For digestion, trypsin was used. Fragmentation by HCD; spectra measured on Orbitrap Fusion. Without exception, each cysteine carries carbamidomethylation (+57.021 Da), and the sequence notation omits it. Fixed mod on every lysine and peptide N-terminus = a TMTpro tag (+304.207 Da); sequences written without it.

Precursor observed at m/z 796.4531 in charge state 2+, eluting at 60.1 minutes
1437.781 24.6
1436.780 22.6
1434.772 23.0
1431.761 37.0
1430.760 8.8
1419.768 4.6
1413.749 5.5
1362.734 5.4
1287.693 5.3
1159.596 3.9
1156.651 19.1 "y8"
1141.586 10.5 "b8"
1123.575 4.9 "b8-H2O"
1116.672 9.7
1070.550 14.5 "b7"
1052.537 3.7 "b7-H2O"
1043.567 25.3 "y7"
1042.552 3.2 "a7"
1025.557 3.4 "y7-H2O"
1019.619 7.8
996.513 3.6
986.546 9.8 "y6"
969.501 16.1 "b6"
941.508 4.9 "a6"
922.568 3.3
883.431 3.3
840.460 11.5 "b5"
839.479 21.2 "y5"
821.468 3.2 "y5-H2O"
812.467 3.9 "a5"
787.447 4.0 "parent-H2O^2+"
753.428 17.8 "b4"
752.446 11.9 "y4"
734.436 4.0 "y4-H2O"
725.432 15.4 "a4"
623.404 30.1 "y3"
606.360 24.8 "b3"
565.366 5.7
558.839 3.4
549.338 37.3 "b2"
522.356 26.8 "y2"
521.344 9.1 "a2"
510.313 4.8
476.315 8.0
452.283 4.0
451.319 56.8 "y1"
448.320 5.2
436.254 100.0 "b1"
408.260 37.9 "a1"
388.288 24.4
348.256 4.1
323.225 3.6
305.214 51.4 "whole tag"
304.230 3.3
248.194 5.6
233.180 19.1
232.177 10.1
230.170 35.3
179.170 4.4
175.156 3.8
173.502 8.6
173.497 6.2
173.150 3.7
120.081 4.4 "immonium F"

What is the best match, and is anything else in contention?
MIGFSETAK
How sure: almost certain

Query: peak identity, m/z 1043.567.
m/z 1043.567 is y7: the last 7 residues (GFSETAK), charge 1+.

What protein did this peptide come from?
Vesicle-fusing ATPase (Nsf, Q9QUL6), residues 573 to 581.